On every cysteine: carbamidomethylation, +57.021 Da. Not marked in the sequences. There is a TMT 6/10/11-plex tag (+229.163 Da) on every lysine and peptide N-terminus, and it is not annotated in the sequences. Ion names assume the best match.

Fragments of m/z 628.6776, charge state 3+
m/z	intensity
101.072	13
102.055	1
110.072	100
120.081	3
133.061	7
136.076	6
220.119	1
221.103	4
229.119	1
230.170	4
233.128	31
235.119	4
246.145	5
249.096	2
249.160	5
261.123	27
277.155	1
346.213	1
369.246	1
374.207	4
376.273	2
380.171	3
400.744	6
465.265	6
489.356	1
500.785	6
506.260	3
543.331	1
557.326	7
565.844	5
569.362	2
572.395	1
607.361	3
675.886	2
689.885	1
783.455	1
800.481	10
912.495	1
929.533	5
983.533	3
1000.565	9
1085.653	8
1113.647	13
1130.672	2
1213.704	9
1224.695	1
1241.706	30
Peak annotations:
- immonium H, 110.072
- int(PY-CO), 233.128
- b_9, 1241.706
- int(PY), 261.123
- b_8, 1113.647
- immonium Q, 101.072
- b_5, 800.481
- a_9, 1213.704
- b_7, 1000.565
- a_8, 1085.653
- b_8 2+, 557.326
- y_1, 133.061
- b_7 2+, 500.785
- b_5 2+, 400.744
- immonium Y, 136.076
- b_6 2+, 465.265
- b_6, 929.533
- int(YI-CO), 249.160
- y_2, 246.145
- int(HP), 235.119
- int(PYI), 374.207
- cleaved tag, 230.170
- b_7-NH3, 983.533
- y_4, 506.260
- b_3-NH3, 569.362
- b_5-NH3, 783.455
- int(YI), 277.155
- y_2-NH3, 229.119
- b_6-NH3, 912.495
- b_10 2+, 689.885
- b_9-NH3, 1224.695
- immonium E, 102.055
Proposed peptides:
- RISVDEALQHPYIN: almost certain, 99%
Molecular formula: C81[13C]4H135N22[15N]O25
Calculated monoisotopic mass: 1883.0104 Da
Mass error: +0.3 ppm
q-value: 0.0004
Protein match: Mitogen-activated protein kinase 8 (MAPK8, P45983)
Location: 309-322
Organism: Homo sapiens
Precursor neutral mass: 1883.011 Da
Specificity: one end was not made by the enzyme
Residues the ladder does not order: R1-D5, P11-Y12

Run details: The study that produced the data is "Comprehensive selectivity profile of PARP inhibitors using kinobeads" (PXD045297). In terms of species, the sample is from Homo sapiens. Kinobeads competition pull-down with PARP inhibitors (olaparib, talazoparib, niraparib) in a lysate mix of human cell lines and placenta, in a 9-point dose-response with TMT quantification. The aim is to find kinase off-targets of each inhibitor. Sample conditions: material: lysate mix of HEK293, K-562, HepG2 cells and placenta; method: kinobeads pull-down, TMT labelled. Proteins were subjected to digestion with trypsin.